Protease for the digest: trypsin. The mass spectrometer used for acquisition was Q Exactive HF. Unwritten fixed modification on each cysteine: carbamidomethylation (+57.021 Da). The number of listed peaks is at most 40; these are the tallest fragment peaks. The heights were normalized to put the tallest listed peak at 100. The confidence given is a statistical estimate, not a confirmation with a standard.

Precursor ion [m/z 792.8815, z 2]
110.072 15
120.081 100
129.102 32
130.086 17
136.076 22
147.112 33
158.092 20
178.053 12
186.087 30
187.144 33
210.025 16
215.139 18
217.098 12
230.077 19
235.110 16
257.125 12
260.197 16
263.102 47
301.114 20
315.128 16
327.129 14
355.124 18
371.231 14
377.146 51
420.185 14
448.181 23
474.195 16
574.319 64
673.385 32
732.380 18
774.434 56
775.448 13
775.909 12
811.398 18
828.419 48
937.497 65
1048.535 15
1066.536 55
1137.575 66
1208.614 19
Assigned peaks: 147.112 [y1]; 260.197 [y2]; 574.319 [y5]; 673.385 [y6]; 774.434 [y7]; 937.497 [y8]; 1066.536 [y9]; 1137.575 [y10]; 1208.614 [y11]; 263.102 [b2]; 377.146 [b3]; 448.181 [b4]; 129.102 [y1-H2O]; 130.086 [y1-NH3]; 371.231 [y3-H2O]; 1048.535 [y9-H2O]; 235.110 [a2]; 420.185 [a4]; 158.092 [NA-CO internal]; 186.087 [NA internal]; 230.077 [DN internal]; 257.125 [NAA internal]; 301.114 [DNA internal]; 315.128 [GQE internal]; 120.081 [Imm-F]; 136.076 [Imm-Y]
Matches:
#1 FDNAAEYTVGQEIK, 99%
Mods: none | Chemical formula: C70H105N17O25 | Monoisotopic mass: 1583.7468 Da | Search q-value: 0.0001 | Measured neutral mass: 1583.748 Da